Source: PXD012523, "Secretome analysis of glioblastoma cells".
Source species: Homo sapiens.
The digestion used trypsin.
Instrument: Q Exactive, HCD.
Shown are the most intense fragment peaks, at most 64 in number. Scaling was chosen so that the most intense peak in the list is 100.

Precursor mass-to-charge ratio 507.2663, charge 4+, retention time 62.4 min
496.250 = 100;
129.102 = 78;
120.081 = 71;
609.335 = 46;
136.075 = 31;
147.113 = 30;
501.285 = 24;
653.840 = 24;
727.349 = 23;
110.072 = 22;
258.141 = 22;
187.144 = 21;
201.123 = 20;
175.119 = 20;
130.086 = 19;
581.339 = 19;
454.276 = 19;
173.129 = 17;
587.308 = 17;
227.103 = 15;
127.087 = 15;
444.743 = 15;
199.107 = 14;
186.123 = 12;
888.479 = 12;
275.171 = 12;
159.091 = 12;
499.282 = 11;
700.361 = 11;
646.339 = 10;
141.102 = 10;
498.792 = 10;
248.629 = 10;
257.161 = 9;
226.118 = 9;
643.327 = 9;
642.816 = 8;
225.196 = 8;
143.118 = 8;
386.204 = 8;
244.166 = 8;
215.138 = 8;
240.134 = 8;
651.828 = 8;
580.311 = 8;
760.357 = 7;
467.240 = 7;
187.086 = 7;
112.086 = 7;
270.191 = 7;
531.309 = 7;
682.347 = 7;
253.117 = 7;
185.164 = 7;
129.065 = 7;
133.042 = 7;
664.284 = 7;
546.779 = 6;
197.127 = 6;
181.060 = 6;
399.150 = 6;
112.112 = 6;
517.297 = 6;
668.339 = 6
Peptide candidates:
#1 EDLRLPEGDLGK(+57.02)EIEQK - 70%
Neutral mass: 2025.036 Da
Annotation: 147.113 = y1, 275.171 = y2, 517.297 = y4, 646.339 = y5, 888.479 = y7, 444.743 = y7++, 501.285 = y8++, 587.308 = y10++, 651.828 = y11++, 700.361 = y12++, 467.240 = y12+++, 129.102 = y1-H2O, 130.086 = y1-NH3, 257.161 = y2-H2O, 258.141 = y2-NH3, 386.204 = y3-H2O, 496.250 = b4-H2O, 248.629 = b4-H2O++, 609.335 = b5-H2O, 682.347 = b12-NH3++, 399.150 = internal PEGD, 112.086 = immonium R-NH3